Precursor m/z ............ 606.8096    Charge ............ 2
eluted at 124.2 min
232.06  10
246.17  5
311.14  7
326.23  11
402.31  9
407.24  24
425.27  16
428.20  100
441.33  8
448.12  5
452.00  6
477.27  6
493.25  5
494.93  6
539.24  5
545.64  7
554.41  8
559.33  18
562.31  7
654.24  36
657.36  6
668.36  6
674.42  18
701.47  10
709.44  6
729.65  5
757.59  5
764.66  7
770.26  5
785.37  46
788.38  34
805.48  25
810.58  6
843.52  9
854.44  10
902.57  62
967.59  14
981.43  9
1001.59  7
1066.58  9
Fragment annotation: y2 232.06, b3 326.23, b4-H2O 407.24, b4 425.27, y4 428.20, y9++ 494.93, b5 539.24, y5 559.33, b6 654.24, y6-NH3 657.36, y6 674.42, b7 785.37, y7 788.38, a8 854.44, b9 981.43
Shortlist:
  [-17.0265]-QITVNDMPVGR (confidence 0.99)
Mods: cyclisation to pyroglutamate on the N-terminus | Monoisotopic mass: 1211.5969 Da | Precursor neutral mass: 1211.605 Da | Order not fixed by the main ion series: Q1-I2, P8-V9, G10-R11

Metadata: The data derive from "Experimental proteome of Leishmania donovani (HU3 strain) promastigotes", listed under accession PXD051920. The biological source of the sample is Leishmania donovani. Deep proteome profiling of Leishmania donovani HU3 promastigotes used for proteogenomic re-annotation of the genome, including new protein-coding genes, N-terminal extensions and post-translational modifications. A single cultured sample was digested by different procedures (S-Trap or in-gel, trypsin or chymotrypsin) and analysed by LC-MS/MS; there are no experimental groups. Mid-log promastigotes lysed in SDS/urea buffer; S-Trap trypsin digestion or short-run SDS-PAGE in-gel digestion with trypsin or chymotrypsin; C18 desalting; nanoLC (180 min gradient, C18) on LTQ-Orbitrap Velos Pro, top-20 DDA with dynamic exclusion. Sample details: strain: HU3; material: promastigote cells; time: mid-logarithmic growth phase; medium: RPMI with 10% fetal bovine serum and hemin. The peptides result from digestion with trypsin. Instrument of acquisition: LTQ Orbitrap Velos. Fragments were measured at unit resolution, so match them within 0.5 m/z.